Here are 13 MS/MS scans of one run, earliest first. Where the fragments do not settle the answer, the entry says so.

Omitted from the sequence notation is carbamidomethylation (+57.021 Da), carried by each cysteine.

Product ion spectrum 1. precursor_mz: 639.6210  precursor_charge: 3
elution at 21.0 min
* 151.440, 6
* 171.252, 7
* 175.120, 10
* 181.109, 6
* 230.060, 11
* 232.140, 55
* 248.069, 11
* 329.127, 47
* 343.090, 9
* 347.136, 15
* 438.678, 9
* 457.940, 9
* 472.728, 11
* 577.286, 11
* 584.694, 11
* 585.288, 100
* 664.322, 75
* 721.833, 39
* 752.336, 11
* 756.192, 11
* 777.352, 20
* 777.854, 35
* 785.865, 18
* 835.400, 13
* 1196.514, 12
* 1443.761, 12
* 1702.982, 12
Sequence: CSVQDGTPGAP[+15.9949]GTP[+15.9949]GRDGR
Match probability: 55%
Next best: CSVQDGTP[+15.9949]GAPGTP[+15.9949]GRDGR, probability 5%; CSVQDGTP[+15.9949]GAP[+15.9949]GTPGRDGR, probability 5%
Annotated peaks (top candidate): y1 175.120, b2-H2O 230.060, y2 232.140, b2 248.069, b3-H2O 329.127, b3 347.136, y9^2+ 472.728, y12^2+ 585.288, y14^2+ 664.322, y15^2+ 721.833, y16-NH3^2+ 777.352, y16-NH3^2+ isotope 777.854, b16^2+ 785.865, y17^2+ 835.400

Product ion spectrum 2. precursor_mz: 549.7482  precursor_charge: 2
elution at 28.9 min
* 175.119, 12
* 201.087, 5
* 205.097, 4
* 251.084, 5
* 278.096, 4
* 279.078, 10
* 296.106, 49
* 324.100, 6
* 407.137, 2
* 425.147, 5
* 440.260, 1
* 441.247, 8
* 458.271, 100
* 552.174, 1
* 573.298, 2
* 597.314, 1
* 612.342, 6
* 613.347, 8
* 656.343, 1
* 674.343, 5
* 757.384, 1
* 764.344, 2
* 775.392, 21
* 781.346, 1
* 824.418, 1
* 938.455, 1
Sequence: CYTTDPSVR
Match probability: 99%
Monoisotopic mass: 1097.4812 Da; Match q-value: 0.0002; Order not fixed by the main ion series: P6-V8
Annotated peaks: y1 175.119, a2 296.106, b2 324.100, b3-H2O 407.137, b3 425.147, y4-H2O 440.260, y4-NH3 441.247, y4 458.271, y5 573.298, y6 674.343, y7-H2O 757.384, y7 775.392, y8 938.455

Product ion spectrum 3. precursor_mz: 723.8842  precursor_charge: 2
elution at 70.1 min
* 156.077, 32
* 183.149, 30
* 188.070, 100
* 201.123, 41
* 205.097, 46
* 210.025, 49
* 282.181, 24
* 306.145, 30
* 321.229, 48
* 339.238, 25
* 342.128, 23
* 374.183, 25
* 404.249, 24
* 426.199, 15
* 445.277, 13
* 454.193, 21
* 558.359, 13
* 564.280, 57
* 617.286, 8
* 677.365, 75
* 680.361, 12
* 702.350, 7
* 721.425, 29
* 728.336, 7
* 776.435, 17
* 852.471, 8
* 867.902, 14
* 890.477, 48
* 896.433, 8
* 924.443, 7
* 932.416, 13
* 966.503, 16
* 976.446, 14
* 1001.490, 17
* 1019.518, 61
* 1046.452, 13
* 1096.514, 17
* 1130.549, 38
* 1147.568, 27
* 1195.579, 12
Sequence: ISVQENVLCSAVK
Match probability: 99%
Monoisotopic mass: 1445.7548 Da; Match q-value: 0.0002; Order not fixed by the main ion series: I1-S2, A11-K13
Annotated peaks: b2 201.123, b3-H2O 282.181, y4 404.249, y5 564.280, y6 677.365, y7 776.435, y8 890.477, y9 1019.518, b10 1130.549, y10 1147.568

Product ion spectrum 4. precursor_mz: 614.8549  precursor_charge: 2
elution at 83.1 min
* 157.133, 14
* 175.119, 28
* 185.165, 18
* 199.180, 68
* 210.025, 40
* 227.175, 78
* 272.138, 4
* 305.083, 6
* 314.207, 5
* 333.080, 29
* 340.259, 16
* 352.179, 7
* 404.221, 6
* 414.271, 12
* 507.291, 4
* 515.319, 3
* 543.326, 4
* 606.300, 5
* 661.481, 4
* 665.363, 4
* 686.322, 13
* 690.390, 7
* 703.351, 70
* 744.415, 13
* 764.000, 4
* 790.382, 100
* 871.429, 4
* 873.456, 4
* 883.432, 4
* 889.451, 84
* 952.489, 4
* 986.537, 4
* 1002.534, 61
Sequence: LLIVSPW[+15.9949]TQR
Match probability: 75%
Annotated peaks: y1 175.119, a2 199.180, b2 227.175, b3 340.259, y5^2+ 352.179, y3 404.221, y4 606.300, y5-NH3 686.322, y5 703.351, y6 790.382, y7 889.451, y8 1002.534

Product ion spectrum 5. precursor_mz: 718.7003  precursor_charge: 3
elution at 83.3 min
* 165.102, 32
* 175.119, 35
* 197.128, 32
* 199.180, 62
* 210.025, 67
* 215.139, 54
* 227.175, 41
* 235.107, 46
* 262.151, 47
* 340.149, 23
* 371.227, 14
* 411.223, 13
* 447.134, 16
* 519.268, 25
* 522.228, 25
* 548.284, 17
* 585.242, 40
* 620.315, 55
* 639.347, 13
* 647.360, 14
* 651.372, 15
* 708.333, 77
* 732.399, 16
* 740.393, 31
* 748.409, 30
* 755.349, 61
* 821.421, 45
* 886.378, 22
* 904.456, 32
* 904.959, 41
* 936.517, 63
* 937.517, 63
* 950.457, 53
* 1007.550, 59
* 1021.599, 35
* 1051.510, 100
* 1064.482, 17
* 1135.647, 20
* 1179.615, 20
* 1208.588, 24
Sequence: DTKTEVEGLKTEISVMESR picked at isotope +2
Match probability: 99%
Monoisotopic mass: 2151.0729 Da; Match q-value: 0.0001; Order not fixed by the main ion series: D1-K3, T4-L9, S14-V15, M16-E17
Annotated peaks: y1 175.119, y2 262.151, y4 522.228, y6 708.333, y7 821.421, y16^2+ 904.456, y16^2+ isotope 904.959, y8 950.457, y9 1051.510, y10 1179.615

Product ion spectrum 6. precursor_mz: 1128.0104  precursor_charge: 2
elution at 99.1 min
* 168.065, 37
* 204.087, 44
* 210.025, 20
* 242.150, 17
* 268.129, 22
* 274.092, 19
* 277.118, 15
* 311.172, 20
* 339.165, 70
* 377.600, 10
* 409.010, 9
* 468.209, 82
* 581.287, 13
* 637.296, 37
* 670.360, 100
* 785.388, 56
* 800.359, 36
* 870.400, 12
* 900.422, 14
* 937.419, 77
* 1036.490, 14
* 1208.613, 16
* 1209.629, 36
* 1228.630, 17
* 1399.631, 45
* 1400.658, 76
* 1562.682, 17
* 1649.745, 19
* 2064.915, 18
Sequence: LQSFESYSEFVHYTMTER picked at isotope +1
Match probability: 90%
Monoisotopic mass: 2253.0048 Da; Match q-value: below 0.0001; Order not fixed by the main ion series: L1-Q2, S3-E5, S8-F10, T14-R18
Annotated peaks: b2 242.150, b3-H2O 311.172, y5 637.296, y6 800.359, y7 937.419, y8 1036.490, y11 1399.631, y12 1562.682, y13 1649.745

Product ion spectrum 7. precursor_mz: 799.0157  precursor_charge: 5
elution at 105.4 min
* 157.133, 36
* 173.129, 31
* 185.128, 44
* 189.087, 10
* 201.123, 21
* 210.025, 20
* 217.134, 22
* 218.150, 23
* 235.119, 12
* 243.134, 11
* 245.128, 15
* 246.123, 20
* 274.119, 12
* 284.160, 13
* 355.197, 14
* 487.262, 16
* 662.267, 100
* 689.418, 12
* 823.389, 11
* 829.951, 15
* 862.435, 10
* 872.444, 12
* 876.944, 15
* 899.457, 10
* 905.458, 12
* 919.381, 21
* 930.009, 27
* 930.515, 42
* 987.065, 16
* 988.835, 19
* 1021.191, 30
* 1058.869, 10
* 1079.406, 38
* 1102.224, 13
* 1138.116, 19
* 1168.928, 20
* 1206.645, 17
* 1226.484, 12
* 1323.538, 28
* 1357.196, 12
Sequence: LATSLSLENPHIEGN[+0.9840]HDSTISLNTDRLEAAVSVATIAK picked at isotope +2
Match probability: 35%
Next best: LATSLSLEN[+0.9840]PHIEGNHDSTISLNTDRLEAAVSVATIAK picked at isotope +2, probability 15%; LATSLSLENPHIEGNHDSTISLNTDRLEAAVSVATIAK picked at isotope +3, probability 5%
Annotated peaks (top candidate): a2 157.133, b2 185.128, y2-NH3 201.123, y2 218.150, b4-H2O 355.197, y7 689.418, y16^2+ 829.951, y18^2+ 930.009, y18^2+ isotope 930.515, y30^3+ 1058.869, y22^2+ 1138.116, y23^2+ 1206.645, y26^2+ 1357.196

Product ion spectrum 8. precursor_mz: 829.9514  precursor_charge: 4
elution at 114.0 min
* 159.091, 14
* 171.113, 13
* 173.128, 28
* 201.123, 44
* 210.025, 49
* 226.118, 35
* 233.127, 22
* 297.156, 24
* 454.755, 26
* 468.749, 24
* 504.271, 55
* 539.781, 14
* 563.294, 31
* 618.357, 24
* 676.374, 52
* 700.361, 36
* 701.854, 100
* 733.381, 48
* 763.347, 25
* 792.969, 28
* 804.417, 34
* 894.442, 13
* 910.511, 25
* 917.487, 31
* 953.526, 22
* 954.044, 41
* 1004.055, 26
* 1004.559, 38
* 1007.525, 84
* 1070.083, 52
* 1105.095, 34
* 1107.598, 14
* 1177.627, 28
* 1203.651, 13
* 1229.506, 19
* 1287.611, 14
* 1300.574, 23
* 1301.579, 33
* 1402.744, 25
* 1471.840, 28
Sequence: LPHLTNPYAVAMTSYALANAEKLNKETLLK picked at isotope +2
Match probability: 90%
Monoisotopic mass: 3313.7744 Da; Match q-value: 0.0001; Order not fixed by the main ion series: L1-N6, P7-Y8, S14-A16, A18-K30
Annotated peaks: b8^2+ 468.749, b9^2+ 504.271, PHLTN internal 563.294, b6 676.374, y14^2+ 792.969, y17^2+ 953.526, y18^2+ 1004.055, y18^2+ isotope 1004.559, b9 1007.525, y20^2+ 1105.095, b11 1177.627, y13 1471.840

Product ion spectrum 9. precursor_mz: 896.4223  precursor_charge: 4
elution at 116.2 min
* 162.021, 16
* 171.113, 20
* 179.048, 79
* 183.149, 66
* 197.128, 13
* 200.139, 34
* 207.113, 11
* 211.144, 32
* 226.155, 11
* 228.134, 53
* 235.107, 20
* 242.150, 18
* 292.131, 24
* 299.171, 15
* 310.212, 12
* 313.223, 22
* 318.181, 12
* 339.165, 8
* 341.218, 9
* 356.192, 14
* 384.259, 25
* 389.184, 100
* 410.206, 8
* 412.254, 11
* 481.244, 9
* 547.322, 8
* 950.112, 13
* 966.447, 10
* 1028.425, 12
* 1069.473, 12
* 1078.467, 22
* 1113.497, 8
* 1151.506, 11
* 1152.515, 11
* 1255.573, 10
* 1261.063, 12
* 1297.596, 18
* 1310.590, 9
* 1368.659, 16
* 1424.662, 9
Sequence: GLGLAYVFAFPNYSHCESVDKDHVINCVPIC picked at isotope +1
Match probability: 55%
Annotated peaks: b2 171.113, y1 179.048, PI-CO internal 183.149, VP internal 197.128, a3 200.139, AY-CO internal 207.113, PI internal 211.144, b3 228.134, AY internal 235.107, GLA internal 242.150, y2 292.131, VPI internal 310.212, a4 313.223, VFA internal 318.181, b4 341.218, a5 384.259, y3 389.184, YVF internal 410.206, b5 412.254, AYVF internal 481.244

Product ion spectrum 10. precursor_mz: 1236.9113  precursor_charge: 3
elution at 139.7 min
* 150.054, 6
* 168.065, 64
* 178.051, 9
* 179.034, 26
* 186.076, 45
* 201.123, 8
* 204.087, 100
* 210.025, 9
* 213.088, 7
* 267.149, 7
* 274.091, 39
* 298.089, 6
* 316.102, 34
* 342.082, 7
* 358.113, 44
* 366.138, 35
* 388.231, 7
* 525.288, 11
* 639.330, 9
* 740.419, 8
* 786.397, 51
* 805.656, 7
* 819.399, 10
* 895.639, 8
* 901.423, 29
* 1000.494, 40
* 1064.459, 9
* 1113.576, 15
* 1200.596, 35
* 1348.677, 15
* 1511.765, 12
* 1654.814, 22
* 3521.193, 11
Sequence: MKQTVEAM[+15.9949]QTILDDLTMDDYFSIVDFNHNVR picked at isotope +3
Match probability: 25%
Next best: MKQTVEAMQTILDDLTM[+15.9949]DDYFSIVDFNHNVR picked at isotope +3, probability 20%; M[+15.9949]KQTVEAMQTILDDLTMDDYFSIVDFNHNVR picked at isotope +3, probability 15%; M[+15.9949]KQTVEAMQ[+0.9840]TILDDLTMDDYFSIVDFNHNVR picked at isotope +2, probability 15%
Annotated peaks (top candidate): y3 388.231, y4 525.288, y5 639.330, y6 786.397, y7 901.423, y8 1000.494, y9 1113.576, y10 1200.596

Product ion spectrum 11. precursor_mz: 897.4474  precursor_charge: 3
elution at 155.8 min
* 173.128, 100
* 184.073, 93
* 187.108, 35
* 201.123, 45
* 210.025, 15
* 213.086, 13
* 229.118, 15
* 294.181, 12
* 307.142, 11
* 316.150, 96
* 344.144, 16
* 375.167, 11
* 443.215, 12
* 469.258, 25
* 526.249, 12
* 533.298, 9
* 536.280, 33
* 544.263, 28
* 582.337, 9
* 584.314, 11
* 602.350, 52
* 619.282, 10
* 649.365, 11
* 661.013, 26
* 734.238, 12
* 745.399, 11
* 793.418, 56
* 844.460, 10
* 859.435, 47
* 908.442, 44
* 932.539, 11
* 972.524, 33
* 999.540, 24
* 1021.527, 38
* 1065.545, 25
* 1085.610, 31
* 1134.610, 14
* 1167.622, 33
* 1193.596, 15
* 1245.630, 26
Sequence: SIDVEVM[+15.9949]YDKVMQLLDGSINQFK picked at isotope +2
Match probability: 45%
Next best: SIDVEVMYDKVM[+15.9949]QLLDGSINQFK picked at isotope +2, probability 45%
Annotated peaks (top candidate): a2 173.128, b2 201.123, ID internal 229.118, y2 294.181, b3 316.150, DVE internal 344.144, DVEV internal 443.215, b5-H2O 526.249, y4 536.280, b5 544.263, y5 649.365, y7 793.418, y8 908.442, y9 1021.527, y10 1134.610, y11-NH3 1245.630

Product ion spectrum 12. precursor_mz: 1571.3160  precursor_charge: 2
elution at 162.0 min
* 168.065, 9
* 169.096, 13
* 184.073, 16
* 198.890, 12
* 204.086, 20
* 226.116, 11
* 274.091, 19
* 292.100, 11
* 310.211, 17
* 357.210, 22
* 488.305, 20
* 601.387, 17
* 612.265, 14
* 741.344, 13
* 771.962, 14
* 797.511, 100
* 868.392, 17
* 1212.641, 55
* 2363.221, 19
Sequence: YGPAFGGFAGAAVNFALAFVGQDDPVLIEVK picked at isotope +1
Match probability: 60%
Annotated peaks: PA internal 169.096, GPA internal 226.116, PVL internal 310.211, y3-H2O 357.210, y4 488.305, y5 601.387, y7 797.511, b9 868.392, y11 1212.641

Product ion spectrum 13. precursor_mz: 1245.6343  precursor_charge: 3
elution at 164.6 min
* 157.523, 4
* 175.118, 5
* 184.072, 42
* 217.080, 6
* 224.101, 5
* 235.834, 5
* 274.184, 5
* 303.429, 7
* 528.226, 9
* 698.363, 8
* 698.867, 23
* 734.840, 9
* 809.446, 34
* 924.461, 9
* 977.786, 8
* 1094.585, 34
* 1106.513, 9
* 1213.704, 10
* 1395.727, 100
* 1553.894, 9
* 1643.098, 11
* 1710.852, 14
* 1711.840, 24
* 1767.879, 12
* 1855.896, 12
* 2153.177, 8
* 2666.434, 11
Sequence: TDSLEVEMTSYVLLALLSGPSMPGFGLDYSTAIVR picked at isotope +2
Match probability: 90%
Monoisotopic mass: 3731.8678 Da; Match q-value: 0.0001; Order not fixed by the main ion series: T1-D2, S3-S18, P20-M22, P23-F25, G26-L27, Y29-I33
Annotated peaks: y1 175.118, b2 217.080, y2 274.184, b5-H2O 528.226, y13^2+ 698.363, y13^2+ isotope 698.867, y7 809.446, y8 924.461, y10 1094.585, y13 1395.727, y16 1710.852, y17 1767.879

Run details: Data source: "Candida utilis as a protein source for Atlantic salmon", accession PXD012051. The material is from Salmo salar. Recorded for this sample: material: blood plasma. The digesting enzyme was trypsin. MS/MS acquired on Q Exactive.